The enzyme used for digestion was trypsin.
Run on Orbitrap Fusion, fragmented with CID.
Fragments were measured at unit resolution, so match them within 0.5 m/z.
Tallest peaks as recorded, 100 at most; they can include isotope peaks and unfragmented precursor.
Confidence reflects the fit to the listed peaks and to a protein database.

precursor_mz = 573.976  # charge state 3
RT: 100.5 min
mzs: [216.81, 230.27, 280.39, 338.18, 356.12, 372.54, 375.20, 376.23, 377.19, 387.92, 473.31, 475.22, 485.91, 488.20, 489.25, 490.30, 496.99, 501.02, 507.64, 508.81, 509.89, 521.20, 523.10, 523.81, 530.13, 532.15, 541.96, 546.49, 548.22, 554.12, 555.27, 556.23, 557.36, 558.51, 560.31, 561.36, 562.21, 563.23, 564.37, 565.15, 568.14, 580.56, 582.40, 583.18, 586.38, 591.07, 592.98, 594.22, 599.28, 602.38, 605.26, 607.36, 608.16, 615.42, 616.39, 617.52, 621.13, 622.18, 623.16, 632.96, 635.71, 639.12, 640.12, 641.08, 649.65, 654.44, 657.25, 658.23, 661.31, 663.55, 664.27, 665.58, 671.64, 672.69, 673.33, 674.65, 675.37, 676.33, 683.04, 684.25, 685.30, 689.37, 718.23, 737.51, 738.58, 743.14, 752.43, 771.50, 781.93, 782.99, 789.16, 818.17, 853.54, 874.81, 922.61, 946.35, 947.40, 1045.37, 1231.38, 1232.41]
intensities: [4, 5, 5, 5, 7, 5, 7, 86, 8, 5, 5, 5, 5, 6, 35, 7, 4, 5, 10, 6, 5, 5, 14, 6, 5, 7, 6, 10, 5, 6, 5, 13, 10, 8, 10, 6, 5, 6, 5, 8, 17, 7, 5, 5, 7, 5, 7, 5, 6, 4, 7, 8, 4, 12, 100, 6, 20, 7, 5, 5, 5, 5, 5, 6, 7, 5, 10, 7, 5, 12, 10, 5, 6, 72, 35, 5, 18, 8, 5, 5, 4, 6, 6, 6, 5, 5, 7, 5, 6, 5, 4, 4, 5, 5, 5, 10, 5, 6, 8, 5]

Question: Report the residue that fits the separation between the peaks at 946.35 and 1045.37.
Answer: The gap amounts to 99.02; the matching residue is valine (V) at residue mass 99.07.

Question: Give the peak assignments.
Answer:
m/z 376.23: y1 +K[TMT6plex]
m/z 489.25: y2 +L
m/z 560.31: y3 +A
m/z 675.37: y4 +D
m/z 356.12: b3 +QVQ
m/z 556.23: b5 +SL
m/z 657.25: b6 +T
m/z 946.35: b8 +C[Carbamidomethyl]E
m/z 1045.37: b9 +V
m/z 523.10: b9²⁺
m/z 616.39: b11²⁺ +DA
m/z 672.69: b12²⁺ +L
m/z 607.36: b11-H2O²⁺
m/z 664.27: b12-H2O²⁺ or b12-NH3²⁺
m/z 568.14: prec-H2O³⁺
m/z 377.19: y1 M+1
m/z 490.30: y2 M+1
m/z 676.33: y4 M+1
m/z 947.40: b8 M+1

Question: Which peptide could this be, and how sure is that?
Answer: {"QVQSLTC[Carbamidomethyl]EVDALK[TMT6plex]": "99%"}

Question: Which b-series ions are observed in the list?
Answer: b3, b5, b6, b8, b9, b11 and b12.

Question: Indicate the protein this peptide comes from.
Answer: Vimentin (VIM, P08670), residues 322 to 334.